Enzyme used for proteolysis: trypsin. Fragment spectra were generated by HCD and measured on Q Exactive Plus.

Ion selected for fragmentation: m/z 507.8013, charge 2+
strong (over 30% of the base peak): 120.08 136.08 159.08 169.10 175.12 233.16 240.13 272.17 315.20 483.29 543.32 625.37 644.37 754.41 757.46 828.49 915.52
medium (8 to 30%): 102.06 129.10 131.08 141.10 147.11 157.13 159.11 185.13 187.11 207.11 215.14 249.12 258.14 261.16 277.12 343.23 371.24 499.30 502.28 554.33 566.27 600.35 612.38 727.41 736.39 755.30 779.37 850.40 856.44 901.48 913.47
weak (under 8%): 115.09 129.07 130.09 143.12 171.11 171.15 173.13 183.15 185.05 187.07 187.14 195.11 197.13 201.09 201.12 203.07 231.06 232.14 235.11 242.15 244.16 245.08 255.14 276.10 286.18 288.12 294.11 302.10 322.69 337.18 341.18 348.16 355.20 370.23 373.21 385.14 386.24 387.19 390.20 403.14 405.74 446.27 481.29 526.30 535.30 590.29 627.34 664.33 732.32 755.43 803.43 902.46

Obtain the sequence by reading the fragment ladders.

Precursor: m/z 507.8013; charge: 2+; neutral mass: 1013.588 Da.

Start at 19.018 (water plus a proton) and follow the y series from the C-terminus:
y1 175.12: +156.10 = R
y? 446.27: +271.15 = a stretch of undetermined residues
y? 543.32: +97.05 = P
y? 644.37: +101.05 = T
y? 757.46: +113.09 = L/I
y? 828.49: +71.03 = A
y? 915.52: +87.03 = S
The gap from the last y ion to the whole peptide (MH+) is 99.08, which corresponds to V

b ladder (N-terminus first), start = proton (1.007):
b2 187.11: +186.10 = tentatively S + V, order unknown
b3 258.14: +71.03 = A

So far the sequence reads VSALTP<271.15>R, with masses in place of the unread parts. I and L are not distinguished.

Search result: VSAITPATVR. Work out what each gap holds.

271.15 Da is ATV, whose residues add up to 271.153.
Calculated mass 1013.587 Da; observed 1013.588 Da.

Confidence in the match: 99%
Fragment annotation: 543.32 = y5 | 644.37 = y6 | 240.13 = b3-H2O | 828.49 = y8 | 272.17 = y5++ | 757.46 = y7 | 169.10 = b2-H2O | 915.52 = y9 | 175.12 = y1 | 258.14 = b3 | 187.11 = b2 | 159.11 = a2 | 322.69 = y6++ | 286.18 = AIT internal | 526.30 = y5-NH3 | 446.27 = y4 | 373.21 = SAIT internal | 405.74 = y8-H2O++ | 370.23 = y7-H2O++ | 627.34 = y6-NH3
Further peaks fit a co-eluting peptide: IFEAAPAPAK (2+, m/z 507.78): 147.11 = y1 | 261.16 = b2 | 315.20 = y3 | 386.24 = y4 | 390.20 = b3 | 483.29 = y5 | 554.33 = y6 | 625.37 = y7 | 754.41 = y8 | 901.48 = y9